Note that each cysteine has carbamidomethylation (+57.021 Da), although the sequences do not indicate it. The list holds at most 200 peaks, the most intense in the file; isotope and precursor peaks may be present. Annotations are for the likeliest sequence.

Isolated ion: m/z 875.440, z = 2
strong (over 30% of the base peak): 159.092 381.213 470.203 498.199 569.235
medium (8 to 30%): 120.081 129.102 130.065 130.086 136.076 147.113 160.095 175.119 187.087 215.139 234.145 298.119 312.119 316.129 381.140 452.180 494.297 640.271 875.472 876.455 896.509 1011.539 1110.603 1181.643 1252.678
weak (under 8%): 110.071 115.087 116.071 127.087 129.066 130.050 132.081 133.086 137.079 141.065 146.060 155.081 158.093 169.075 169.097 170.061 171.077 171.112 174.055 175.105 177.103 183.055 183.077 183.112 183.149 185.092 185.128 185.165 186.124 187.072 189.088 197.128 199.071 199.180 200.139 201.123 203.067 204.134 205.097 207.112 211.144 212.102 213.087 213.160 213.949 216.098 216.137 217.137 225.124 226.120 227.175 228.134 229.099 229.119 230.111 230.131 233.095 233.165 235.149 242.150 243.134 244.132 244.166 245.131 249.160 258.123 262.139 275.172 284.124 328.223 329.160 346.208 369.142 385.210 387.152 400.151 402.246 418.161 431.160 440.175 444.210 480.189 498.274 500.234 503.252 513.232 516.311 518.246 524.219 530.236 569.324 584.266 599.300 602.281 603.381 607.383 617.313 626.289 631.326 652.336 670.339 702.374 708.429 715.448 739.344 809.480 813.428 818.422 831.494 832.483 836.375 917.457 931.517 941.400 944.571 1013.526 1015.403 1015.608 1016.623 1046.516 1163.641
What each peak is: 147.113 = y1 +K; 234.145 = y2 +S; 381.213 = y3 +F; 494.297 = y4 +L; 607.383 = y5 +L; 708.429 = y6 +T; 809.480 = y7 +T; 896.509 = y8 +S; 1011.539 = y9 +D; 1110.603 = y10 +V; 1181.643 = y11 +A; 1252.678 = y12 +A; 183.077 = b2 +[Gln->pyro-Glu]-QA; 312.119 = b3 +E; 498.199 = b4 +W; 569.235 = b5 +A; 640.271 = b6 +A; 739.344 = b7 +V; 941.400 = b9 +DS; 129.102 = y1-H2O; 130.086 = y1-NH3; 216.137 = y2-H2O; 1163.641 = y11-H2O; 480.189 = b4-H2O; 155.081 = a2; 284.124 = a3; 470.203 = a4; 171.077 = internal-ST-H2O; 171.112 = internal-AV; 189.088 = internal-ST; 197.128 = internal-TL-H2O; 199.180 = internal-LL-CO; 203.067 = internal-DS; 215.139 = internal-TL; 227.175 = internal-LL; 230.131 = internal-WA-CO; 242.150 = internal-AAV; 258.123 = internal-WA; 298.119 = internal-EW-H2O; 316.129 = internal-EW; 328.223 = internal-TLL; 329.160 = internal-WAA; 120.081 = imm F; 159.092 = imm W; 160.095 = imm W iso1; 235.149 = y2 iso1
Leading candidate: [Gln->pyro-Glu]-QAEWAAVDSTTLLFSK
Chance of being right: 0.99
PTMs: cyclisation to pyroglutamate on the N-terminus; Chemical formula: C80H120N18O26; Theoretical neutral mass: 1748.8621 Da; Order taken from the database: Q1-A2

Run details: The study's record names Spodoptera frugiperda and Trichoplusia ni. The sample: strain: Sf21; material: cells; extract: tryptic peptides, high pH reversed-phase prefractionated; method: MaxQuant Andromeda peak list, HCD FTMS. Proteolysis was carried out with trypsin. Fragments with a clear isotope pattern were recalculated as singly charged ions.